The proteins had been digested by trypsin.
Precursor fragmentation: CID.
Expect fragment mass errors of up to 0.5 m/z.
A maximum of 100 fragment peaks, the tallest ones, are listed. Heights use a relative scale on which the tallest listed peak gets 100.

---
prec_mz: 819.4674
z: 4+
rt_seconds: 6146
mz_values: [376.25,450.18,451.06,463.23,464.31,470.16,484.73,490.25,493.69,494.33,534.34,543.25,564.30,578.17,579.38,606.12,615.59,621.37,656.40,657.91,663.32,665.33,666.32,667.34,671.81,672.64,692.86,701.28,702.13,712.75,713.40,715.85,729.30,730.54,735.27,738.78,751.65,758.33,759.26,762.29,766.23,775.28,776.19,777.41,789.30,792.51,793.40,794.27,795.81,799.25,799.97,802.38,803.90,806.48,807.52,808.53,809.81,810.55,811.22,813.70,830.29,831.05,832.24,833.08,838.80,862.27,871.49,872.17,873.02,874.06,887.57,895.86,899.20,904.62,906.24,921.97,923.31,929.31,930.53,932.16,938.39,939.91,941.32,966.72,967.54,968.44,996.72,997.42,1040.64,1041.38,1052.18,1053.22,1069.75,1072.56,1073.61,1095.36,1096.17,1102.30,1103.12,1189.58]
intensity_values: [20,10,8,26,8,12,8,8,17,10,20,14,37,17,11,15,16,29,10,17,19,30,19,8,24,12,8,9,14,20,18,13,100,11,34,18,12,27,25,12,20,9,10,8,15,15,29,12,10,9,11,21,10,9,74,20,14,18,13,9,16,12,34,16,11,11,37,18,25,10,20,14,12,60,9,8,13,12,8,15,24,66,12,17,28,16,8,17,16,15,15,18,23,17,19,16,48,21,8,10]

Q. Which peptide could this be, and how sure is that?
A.
1. [TMT6plex]-GSFIQHSVSGLC[Carbamidomethyl]LETK[TMT6plex]PAQLVTSK[TMT6plex]	firm, 99%

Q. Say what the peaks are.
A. 376.25 -> y1, 463.23 -> y2, 464.31 -> y2 isotope, 564.30 -> y3, 663.32 -> y4, 735.27 -> b16^3, 762.29 -> b5, 871.49 -> b20^3 or a6, 873.02 -> b14^2, 904.62 -> y6, 1052.18 -> y15^2, 1072.56 -> y8, 1102.30 -> b16^2

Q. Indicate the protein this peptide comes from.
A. Polypeptide N-acetylgalactosaminyltransferase 16 (Galnt16, Q9JJ61), residues 519 to 542.

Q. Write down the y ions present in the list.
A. y1, y2, y3, y4, y6, y8 and y15.

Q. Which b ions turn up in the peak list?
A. b5, b14 and b16.

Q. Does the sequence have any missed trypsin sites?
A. Count: 0.